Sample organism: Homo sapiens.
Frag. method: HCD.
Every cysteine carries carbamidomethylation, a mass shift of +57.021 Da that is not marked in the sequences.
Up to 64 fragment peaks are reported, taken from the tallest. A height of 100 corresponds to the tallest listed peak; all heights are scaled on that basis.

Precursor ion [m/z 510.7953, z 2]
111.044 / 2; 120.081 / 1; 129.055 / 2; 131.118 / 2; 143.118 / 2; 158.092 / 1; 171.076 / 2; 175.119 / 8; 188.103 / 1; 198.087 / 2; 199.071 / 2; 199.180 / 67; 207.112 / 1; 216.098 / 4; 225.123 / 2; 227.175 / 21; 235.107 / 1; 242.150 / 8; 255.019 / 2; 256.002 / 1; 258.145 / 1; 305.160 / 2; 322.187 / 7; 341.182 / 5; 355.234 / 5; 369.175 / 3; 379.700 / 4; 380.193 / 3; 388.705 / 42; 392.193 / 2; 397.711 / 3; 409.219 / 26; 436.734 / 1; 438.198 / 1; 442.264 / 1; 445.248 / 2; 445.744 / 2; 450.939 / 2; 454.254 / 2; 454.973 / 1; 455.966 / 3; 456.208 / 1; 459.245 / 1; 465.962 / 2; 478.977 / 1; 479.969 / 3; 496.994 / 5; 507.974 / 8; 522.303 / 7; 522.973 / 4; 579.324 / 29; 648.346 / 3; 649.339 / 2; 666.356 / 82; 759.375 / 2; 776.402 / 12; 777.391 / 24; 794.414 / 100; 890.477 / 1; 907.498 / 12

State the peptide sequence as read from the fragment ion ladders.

The precursor ion at m/z 510.7953 carries charge 2+, so its neutral mass is 1019.576 Da.

The y series goes from the C-terminus, and its starting value is water plus a proton (19.018):
y1 175.119: +156.101 = R
y2 322.187: +147.068 = F
y3 409.219: +87.032 = S
y4 522.303: +113.084 = L/I
y5 579.324: +57.021 = G
y6 666.356: +87.032 = S
y7 794.414: +128.058 = Q
y8 907.498: +113.084 = L/I
The gap from the last y ion to the whole peptide (MH+) is 113.09, which corresponds to L/I

b ladder, read from the N-terminal end, beginning with a proton (1.007):
b2 227.175: +226.168 = maybe L/I + L/I
b3 355.234: +128.059 = Q
b4 442.264: +87.030 = S

The peptide comes out as LLQSGLSFR, calculated mass 1019.576 Da. The masses do not tell L from I, so that choice is not read from the ladders.

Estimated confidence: 99%
Annotation:
m/z 120.081: imm(F)
m/z 158.092: y1-17
m/z 175.119: y1
m/z 188.103: int QS-28
m/z 198.087: int QS-18
m/z 199.180: a2
m/z 207.112: int SF-28
m/z 216.098: int QS
m/z 227.175: b2
m/z 235.107: int SF
m/z 242.150: int LQ
m/z 258.145: int SGL
m/z 305.160: y2-17
m/z 322.187: y2
m/z 355.234: b3
m/z 388.705: y7-18(2+)
m/z 392.193: y3-17
m/z 397.711: y7(2+)
m/z 409.219: y3
m/z 442.264: b4
m/z 445.248: y8-18(2+)
m/z 445.744: y8-17(2+)
m/z 454.254: y8(2+)
m/z 522.303: y4
m/z 579.324: y5
m/z 648.346: y6-18
m/z 666.356: y6
m/z 776.402: y7-18
m/z 777.391: y7-17
m/z 794.414: y7
m/z 890.477: y8-17
m/z 907.498: y8